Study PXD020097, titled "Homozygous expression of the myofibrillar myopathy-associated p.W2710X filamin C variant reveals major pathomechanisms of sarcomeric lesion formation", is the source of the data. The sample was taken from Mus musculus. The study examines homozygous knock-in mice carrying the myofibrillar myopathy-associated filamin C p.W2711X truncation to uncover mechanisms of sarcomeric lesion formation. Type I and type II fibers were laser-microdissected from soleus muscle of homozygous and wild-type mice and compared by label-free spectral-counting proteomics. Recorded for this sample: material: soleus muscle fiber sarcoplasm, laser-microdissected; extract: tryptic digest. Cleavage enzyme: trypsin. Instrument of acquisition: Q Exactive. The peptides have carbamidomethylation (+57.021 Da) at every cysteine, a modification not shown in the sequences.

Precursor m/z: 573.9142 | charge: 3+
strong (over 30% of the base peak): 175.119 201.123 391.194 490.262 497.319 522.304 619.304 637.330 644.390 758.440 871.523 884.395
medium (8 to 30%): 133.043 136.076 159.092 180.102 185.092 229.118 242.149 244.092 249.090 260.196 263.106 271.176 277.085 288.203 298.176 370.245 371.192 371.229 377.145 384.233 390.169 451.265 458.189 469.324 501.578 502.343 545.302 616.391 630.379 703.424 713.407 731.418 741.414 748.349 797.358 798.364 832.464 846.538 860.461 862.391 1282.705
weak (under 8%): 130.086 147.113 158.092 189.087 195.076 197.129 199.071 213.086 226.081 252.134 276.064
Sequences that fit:
1. VENDFGSSSCDAYLR: 99%
Theoretical neutral mass: 1718.7206 Da
Precursor error: +0.1 ppm
Bonds covered: 9 of 14
Protein: Titin (Ttn, A2ASS6)
Location: 6103-6117
Organism: Mus musculus
Observed mass: 1718.721 Da
Annotation: imm(C(cam)) = 133.04, imm(Y) = 136.08, y1-NH3 = 158.09, y1 = 175.12, a2 = 201.12, b2 = 229.12, y2-NH3 = 271.18, y2 = 288.20, int NDF = 377.15, y3 = 451.27, b4 = 458.19, y4 = 522.30, y5 = 637.33, y6 = 797.36, y7 = 884.40
Apparently also in the isolation window: M(+15.99)ELQEIQLK [z=2] - y1 = 147.11, y2 = 260.20, b2 = 277.09, b3 = 390.17, y5 = 630.38, y6 = 758.44, y7 = 871.52